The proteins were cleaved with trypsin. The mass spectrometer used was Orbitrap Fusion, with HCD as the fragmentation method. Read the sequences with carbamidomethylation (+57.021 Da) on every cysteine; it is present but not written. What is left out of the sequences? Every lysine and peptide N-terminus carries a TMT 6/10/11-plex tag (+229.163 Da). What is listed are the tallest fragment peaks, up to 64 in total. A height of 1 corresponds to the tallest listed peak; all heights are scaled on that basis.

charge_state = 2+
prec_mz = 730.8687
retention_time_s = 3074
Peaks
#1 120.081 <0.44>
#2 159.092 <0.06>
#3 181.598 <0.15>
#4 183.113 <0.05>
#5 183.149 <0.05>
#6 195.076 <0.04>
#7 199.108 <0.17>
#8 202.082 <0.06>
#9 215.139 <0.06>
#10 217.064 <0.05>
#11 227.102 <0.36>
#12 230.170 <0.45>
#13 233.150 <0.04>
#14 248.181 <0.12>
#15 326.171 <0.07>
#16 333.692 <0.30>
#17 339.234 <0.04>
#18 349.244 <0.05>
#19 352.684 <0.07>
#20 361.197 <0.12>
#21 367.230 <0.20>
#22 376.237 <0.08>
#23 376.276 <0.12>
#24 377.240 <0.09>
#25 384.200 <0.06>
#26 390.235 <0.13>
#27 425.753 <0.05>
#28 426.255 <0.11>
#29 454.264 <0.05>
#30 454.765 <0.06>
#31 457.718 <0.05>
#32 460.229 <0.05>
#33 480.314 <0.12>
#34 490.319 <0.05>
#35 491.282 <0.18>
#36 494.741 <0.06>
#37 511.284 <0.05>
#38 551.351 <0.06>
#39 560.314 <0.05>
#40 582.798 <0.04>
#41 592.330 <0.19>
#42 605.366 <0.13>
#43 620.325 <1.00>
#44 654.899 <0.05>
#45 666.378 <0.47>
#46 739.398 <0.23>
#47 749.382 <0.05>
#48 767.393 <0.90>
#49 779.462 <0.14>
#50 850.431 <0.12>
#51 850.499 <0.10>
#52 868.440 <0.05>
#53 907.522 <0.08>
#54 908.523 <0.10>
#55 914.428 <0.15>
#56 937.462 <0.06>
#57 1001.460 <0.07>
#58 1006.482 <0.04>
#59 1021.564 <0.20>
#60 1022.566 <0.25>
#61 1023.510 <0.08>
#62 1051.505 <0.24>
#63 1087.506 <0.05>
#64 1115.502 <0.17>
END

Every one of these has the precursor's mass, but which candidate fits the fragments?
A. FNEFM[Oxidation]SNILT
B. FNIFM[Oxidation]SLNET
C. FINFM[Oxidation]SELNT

FNEFM[Oxidation]SNILT, labeled A. Totals of matched b and y ions: 8 for A, 2 for B and 2 for C.

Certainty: 99%
Identified fragments: 620.33 b3, 767.39 b4, 230.17 whole tag, 120.08 immonium F, 1051.51 b7-CH4SO, 739.40 a4, 592.33 a3, 491.28 b2, 1115.50 b7, 914.43 b5, 850.43 b5-CH4SO, 377.24 b1, 1001.46 b6, 215.14 y2-H2O, 937.46 b6-CH4SO, 349.24 a1, 1087.51 a7, 749.38 b4-H2O, 233.15 y2